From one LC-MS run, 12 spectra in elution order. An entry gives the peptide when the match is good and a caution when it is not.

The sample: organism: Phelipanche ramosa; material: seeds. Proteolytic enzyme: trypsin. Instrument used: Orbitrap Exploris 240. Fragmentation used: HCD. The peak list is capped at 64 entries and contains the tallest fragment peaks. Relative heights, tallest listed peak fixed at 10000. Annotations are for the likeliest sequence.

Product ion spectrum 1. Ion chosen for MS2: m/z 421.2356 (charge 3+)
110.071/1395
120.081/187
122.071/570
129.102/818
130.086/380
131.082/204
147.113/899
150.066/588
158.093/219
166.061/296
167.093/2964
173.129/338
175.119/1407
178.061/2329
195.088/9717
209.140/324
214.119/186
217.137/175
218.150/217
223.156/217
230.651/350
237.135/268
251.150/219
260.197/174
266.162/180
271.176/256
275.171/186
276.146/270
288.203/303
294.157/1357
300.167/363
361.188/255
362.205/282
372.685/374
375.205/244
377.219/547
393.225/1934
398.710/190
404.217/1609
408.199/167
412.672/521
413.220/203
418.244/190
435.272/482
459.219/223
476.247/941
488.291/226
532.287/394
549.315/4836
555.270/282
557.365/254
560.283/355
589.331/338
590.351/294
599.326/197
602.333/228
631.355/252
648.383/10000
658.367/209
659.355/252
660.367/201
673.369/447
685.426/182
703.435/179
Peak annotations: y1 at 147.113 | y2 at 218.150 | y3 at 275.171 | y4 at 362.205 | y5 at 476.247 | y6 at 589.331 | y7 at 660.367 | b3 at 375.205 | b4 at 488.291 | b5 at 602.333 | b6 at 673.369 | y1-H2O at 129.102 | y1-NH3 at 130.086 | y5-NH3 at 459.219 | parent++ at 631.355
Ranking:
  KM[Oxidation]VINALNSGAK	90%
Modified residues: oxidation on M2; Matched intensity: 11%; Order not fixed by the main ion series: K1-V3

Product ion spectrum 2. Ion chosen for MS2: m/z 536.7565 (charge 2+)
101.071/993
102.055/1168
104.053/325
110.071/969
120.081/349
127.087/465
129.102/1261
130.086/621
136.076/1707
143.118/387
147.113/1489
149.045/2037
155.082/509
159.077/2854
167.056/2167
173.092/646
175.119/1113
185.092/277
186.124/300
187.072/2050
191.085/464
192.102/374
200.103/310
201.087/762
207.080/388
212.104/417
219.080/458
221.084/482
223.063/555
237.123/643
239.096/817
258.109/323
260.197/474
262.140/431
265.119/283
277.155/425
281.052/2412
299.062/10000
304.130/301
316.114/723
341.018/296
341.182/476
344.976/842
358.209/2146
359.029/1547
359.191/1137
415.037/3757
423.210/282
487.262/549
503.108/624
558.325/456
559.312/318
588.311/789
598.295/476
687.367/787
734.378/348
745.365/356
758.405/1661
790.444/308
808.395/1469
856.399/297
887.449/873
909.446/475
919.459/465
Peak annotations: y1 at 175.119 | y5 at 487.262 | y6 at 588.311 | y8 at 808.395 | y9 at 909.446 | b2 at 265.119 | b3-H2O at 304.130 | a2 at 237.123 | imm. Y at 136.076
Ranking:
  YTGYTGPSAR	90%
Modified residues: none; Matched intensity: 12%; Order not fixed by the main ion series: G3-Y4, G6-A9

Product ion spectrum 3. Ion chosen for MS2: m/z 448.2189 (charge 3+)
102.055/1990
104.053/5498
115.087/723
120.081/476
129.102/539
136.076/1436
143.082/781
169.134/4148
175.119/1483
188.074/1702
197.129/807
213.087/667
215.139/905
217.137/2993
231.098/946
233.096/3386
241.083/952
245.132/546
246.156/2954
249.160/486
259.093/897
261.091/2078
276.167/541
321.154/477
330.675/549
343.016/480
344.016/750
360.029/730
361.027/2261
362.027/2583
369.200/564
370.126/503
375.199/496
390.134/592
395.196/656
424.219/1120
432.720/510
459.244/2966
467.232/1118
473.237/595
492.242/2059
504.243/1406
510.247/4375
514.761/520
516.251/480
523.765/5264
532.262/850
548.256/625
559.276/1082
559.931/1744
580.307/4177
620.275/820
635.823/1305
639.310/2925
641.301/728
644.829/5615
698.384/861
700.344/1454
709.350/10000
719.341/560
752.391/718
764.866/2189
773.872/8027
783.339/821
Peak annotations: y1 at 175.119 | y2 at 246.156 | y3 at 375.199 | y4 at 504.243 | y5 at 641.301 | y5++ at 321.154 | y7-H2O++ at 432.720 | a1 at 102.055 | a2 at 215.139 | imm. M at 104.053
Ranking:
  ELSMQIHEEAR	90%
Modified residues: none; Matched intensity: 15%; Order not fixed by the main ion series: E1-I6

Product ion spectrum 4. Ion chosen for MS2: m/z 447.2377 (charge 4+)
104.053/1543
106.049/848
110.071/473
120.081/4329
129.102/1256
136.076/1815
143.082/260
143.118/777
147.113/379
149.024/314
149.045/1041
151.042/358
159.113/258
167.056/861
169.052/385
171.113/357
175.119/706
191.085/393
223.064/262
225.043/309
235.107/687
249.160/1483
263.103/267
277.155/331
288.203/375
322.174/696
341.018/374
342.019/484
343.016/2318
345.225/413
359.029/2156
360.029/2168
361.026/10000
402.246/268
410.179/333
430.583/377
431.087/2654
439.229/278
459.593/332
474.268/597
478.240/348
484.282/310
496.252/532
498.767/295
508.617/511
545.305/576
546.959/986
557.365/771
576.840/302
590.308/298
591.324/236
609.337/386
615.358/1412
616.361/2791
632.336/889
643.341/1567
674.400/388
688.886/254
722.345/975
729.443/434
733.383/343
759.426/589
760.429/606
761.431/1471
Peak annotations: y1 at 175.119 | y2 at 288.203 | y5 at 643.341 | y5++ at 322.174 | y8++ at 484.282 | y10++ at 576.840 | y11+++ at 430.583 | y12++ at 688.886 | y12+++ at 459.593 | y13+++ at 508.617 | y14+++ at 546.959 | b2 at 263.103 | a2 at 235.107 | imm. H at 110.071 | imm. F at 120.081
Ranking:
  FDFSHGKPVKPEELR	99%
Modified residues: none; Matched intensity: 20%; Order not fixed by the main ion series: G6-K7, P8-K10, P11-E13

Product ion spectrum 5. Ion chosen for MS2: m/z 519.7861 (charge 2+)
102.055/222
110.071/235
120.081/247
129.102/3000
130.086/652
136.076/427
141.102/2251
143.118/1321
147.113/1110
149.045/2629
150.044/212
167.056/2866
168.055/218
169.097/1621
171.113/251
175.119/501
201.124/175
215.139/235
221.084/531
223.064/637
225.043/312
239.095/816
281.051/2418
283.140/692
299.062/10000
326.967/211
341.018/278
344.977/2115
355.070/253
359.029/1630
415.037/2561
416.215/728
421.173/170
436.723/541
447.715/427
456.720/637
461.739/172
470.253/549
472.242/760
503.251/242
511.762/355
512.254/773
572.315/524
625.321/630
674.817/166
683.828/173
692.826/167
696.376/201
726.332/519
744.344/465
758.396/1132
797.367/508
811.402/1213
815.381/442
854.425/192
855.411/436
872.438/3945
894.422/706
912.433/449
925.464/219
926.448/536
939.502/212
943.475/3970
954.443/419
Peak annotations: y1 at 147.113 | y6 at 696.376 | y7 at 811.402 | y8 at 939.502 | y8++ at 470.253 | y1-H2O at 129.102 | y1-NH3 at 130.086 | y8-NH3++ at 461.739 | imm. F at 120.081
Ranking:
  VKDSFAMLK	90%
Modified residues: none; Matched intensity: 12%; Order not fixed by the main ion series: S4-L8

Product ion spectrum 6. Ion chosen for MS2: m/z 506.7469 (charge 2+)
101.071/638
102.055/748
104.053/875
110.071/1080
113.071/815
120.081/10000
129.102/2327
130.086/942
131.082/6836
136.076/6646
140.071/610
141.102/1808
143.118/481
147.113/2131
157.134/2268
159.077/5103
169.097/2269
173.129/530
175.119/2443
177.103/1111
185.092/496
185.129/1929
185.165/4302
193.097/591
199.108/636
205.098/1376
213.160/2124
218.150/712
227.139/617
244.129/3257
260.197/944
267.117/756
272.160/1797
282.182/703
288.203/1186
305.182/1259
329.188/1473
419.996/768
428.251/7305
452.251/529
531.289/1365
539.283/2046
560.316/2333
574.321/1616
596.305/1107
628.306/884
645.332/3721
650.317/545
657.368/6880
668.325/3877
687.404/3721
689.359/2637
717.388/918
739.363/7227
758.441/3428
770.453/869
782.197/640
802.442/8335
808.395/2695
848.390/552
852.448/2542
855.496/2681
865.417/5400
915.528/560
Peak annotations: y1 at 175.119 | y2 at 288.203 | y4 at 531.289 | y5 at 645.332 | y6 at 808.395 | y7 at 865.417 | b2 at 205.098 | y5-NH3 at 628.306 | y7-NH3 at 848.390 | a2 at 177.103 | imm. E at 102.055 | imm. F at 120.081 | imm. Y at 136.076
Ranking:
  FGYNNEIR	99%
Modified residues: none; Matched intensity: 26%; Order not fixed by the main ion series: N5-E6

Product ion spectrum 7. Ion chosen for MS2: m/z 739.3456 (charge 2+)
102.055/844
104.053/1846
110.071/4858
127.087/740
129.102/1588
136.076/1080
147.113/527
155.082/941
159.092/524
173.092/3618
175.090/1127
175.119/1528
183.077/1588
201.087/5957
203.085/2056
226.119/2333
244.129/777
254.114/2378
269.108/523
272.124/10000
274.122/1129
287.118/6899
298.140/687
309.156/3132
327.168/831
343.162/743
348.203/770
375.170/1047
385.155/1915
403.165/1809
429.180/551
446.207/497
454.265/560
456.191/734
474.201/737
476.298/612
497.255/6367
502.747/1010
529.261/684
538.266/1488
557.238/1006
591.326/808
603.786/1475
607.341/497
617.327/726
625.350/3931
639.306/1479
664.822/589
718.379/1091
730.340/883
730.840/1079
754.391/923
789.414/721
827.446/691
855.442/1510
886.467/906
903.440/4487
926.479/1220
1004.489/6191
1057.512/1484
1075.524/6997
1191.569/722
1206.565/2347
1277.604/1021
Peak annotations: y2 at 287.118 | y4 at 497.255 | y5 at 625.350 | y7 at 903.440 | y8 at 1004.489 | y8++ at 502.747 | y9 at 1075.524 | y9++ at 538.266 | y10 at 1206.565 | y10++ at 603.786 | y11 at 1277.604 | y11++ at 639.306 | b2 at 201.087 | b3 at 272.124 | b4 at 403.165 | b5 at 474.201 | b11 at 1191.569 | b12++ at 664.822 | y2-H2O at 269.108 | y9-H2O at 1057.512 | y9-H2O++ at 529.261 | b2-H2O at 183.077 | b3-H2O at 254.114 | b4-H2O at 385.155 | b5-H2O at 456.191 | b6-H2O at 557.238 | a1 at 102.055 | a2 at 173.092 | a3 at 244.129 | a4 at 375.170 | a5 at 446.207 | parent-H2O++ at 730.340 | internal-AM-CO at 175.090 | internal-AM at 203.085 | internal-AAM at 274.122 | internal-PIH at 348.203 | internal-DKPI at 454.265 | internal-KPIH at 476.298 | imm. M at 104.053 | imm. H at 110.071 | imm. Y at 136.076 | parent-H2O++ 13C at 730.840
Ranking:
  EAAMATYDKPIHM	99%
Modified residues: none; Matched intensity: 81%; Order not fixed by the main ion series: E1-A2, Y7-D8, P10-I11

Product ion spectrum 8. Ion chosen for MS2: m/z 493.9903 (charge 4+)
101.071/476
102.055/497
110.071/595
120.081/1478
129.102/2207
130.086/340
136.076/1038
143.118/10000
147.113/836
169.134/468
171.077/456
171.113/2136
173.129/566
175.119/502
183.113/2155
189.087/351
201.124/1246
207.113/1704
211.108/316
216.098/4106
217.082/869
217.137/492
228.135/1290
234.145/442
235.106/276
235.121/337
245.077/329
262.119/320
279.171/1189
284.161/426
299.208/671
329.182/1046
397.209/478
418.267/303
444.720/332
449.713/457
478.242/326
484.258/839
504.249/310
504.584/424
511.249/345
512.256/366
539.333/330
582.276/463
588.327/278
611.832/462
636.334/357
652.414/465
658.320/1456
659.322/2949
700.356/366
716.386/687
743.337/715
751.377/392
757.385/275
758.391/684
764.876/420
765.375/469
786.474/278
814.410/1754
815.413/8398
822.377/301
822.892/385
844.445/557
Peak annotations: y1 at 147.113 | y4 at 418.267 | y11++ at 700.356 | y12++ at 764.876 | y14+++ at 582.276 | y1-H2O at 129.102 | y1-NH3 at 130.086 | b2-H2O at 211.108 | a1 at 102.055 | a2 at 201.124 | imm. H at 110.071 | imm. F at 120.081 | imm. Y at 136.076 | y12++ 13C at 765.375
Ranking:
  EVTDEEYNKFYHSLAK	90%
Modified residues: none; Matched intensity: 16%; Order not fixed by the main ion series: E1-V2, T3-D4, E6-H12, S13-A15

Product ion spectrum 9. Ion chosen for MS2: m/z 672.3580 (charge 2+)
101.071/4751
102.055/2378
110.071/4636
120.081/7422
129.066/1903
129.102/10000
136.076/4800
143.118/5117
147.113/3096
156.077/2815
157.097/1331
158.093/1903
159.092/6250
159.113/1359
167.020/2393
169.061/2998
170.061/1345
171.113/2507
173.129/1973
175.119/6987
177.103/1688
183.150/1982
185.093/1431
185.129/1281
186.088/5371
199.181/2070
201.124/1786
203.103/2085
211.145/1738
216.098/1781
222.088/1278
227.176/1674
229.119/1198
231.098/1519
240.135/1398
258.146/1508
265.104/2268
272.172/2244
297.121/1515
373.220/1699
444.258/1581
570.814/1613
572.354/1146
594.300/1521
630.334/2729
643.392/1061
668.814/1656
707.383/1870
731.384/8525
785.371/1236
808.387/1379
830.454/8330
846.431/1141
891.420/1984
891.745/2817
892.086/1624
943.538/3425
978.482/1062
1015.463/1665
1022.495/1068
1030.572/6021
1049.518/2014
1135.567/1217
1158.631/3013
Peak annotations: y1 at 175.119 | y2 at 272.172 | y3 at 373.220 | y4 at 444.258 | y5 at 630.334 | y6 at 731.384 | y7 at 830.454 | y8 at 943.538 | y9 at 1030.572 | y10 at 1158.631 | b2 at 186.088 | y10-H2O++ at 570.814 | b2-NH3 at 169.061 | b3-NH3 at 297.121 | a2 at 158.093 | imm. Q at 101.071 | imm. W at 159.092
Ranking:
  GQQSLVTWATPR	99%
Modified residues: none; Matched intensity: 40%; Order not fixed by the main ion series: G1-Q2

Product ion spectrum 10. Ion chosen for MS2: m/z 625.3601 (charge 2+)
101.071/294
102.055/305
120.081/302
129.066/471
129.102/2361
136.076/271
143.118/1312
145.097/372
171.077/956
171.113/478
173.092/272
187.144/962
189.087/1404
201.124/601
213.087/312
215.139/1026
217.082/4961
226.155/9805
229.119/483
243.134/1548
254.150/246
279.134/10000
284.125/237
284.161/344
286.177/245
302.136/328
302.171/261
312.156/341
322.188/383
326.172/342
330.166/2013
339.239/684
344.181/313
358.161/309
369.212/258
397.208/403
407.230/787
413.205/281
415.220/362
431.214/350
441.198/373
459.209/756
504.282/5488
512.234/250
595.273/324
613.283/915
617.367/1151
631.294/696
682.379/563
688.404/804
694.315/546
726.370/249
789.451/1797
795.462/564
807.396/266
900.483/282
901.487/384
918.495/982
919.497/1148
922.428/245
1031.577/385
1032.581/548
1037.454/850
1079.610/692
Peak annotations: y6 at 682.379 | y7 at 795.462 | y10 at 1079.610 | b2 at 171.113 | y1-H2O at 129.102 | y3-NH3 at 302.171 | a2 at 143.118 | imm. Y at 136.076
Ranking:
  AVGNLLYTVATK	90%
Modified residues: none; Matched intensity: 10%; Order not fixed by the main ion series: A1-V2, G3-L5, Y7-K12

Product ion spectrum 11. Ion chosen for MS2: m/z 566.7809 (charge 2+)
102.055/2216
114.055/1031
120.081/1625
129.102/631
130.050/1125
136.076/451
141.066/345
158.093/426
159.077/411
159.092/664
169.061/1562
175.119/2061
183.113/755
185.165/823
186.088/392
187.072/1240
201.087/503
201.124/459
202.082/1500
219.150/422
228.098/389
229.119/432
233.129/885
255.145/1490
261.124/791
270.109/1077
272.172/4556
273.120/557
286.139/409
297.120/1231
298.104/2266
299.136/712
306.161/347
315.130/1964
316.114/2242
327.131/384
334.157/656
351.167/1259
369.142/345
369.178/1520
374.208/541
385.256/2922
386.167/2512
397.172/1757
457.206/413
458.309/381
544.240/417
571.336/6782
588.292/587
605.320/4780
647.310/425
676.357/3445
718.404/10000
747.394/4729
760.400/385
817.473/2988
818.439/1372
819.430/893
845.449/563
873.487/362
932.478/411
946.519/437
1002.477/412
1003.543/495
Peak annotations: y1 at 175.119 | y4 at 605.320 | y5 at 676.357 | y6 at 747.394 | y7 at 818.439 | y8 at 932.478 | b1 at 114.055 | b2 at 201.087 | b3 at 315.130 | b4 at 386.167 | b5 at 457.206 | y1-NH3 at 158.093 | y4-NH3 at 588.292 | y9-NH3 at 1002.477 | b3-H2O at 297.120 | b3-NH3 at 298.104 | b4-NH3 at 369.142 | internal-SNA at 273.120 | imm. F at 120.081 | imm. W at 159.092
Ranking:
  [Acetyl]-ASNAAAPFWR	99%
Modified residues: acetylation on the N-terminus; Matched intensity: 35%; Order not fixed by the main ion series: P7-W9

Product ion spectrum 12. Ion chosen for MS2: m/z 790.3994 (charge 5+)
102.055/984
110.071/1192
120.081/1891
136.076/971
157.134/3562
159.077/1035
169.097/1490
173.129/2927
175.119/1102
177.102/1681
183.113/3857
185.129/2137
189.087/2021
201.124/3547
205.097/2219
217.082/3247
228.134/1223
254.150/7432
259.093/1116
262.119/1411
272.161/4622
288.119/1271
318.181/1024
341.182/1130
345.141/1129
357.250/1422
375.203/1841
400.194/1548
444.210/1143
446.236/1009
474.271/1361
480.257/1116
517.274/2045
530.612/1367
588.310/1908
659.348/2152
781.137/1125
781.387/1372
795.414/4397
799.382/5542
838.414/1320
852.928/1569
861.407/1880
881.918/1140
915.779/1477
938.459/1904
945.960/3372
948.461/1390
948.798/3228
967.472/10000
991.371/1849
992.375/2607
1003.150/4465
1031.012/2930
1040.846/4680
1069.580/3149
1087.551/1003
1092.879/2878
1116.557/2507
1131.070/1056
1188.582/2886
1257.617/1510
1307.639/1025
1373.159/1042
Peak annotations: y1 at 175.119 | y4 at 480.257 | y9 at 1069.580 | y14++ at 795.414 | y14+++ at 530.612 | y15++ at 852.928 | y17++ at 945.960 | y19++ at 1031.012 | y20++ at 1087.551 | y21++ at 1131.070 | y22++ at 1188.582 | y23+++ at 838.414 | y25++ at 1373.159 | y25+++ at 915.779 | y26+++ at 948.798 | y27+++ at 1003.150 | y28+++ at 1040.846 | y30+++ at 1092.879 | y31+++ at 1116.557 | b2 at 201.124 | b3 at 272.161 | b26++ at 1307.639 | b2-H2O at 183.113 | b3-H2O at 254.150 | a2 at 173.129 | internal-AL-CO at 157.134 | internal-SA at 159.077 | internal-AL at 185.129 | internal-SE-CO at 189.087 | internal-SE at 217.082 | internal-AGV at 228.134 | internal-SEA at 288.119 | internal-SEAG at 345.141 | imm. E at 102.055 | imm. H at 110.071 | imm. F at 120.081 | imm. Y at 136.076
Ranking:
  ISALSEAGVIYVMTHDSIGLGEDGPTHQPIEHLASFR	80%
  ISALSEAGVIYVMTHDSIGLGEDGPTHQPIEHIASFR	15%
The I/L forms fit the peaks equally well.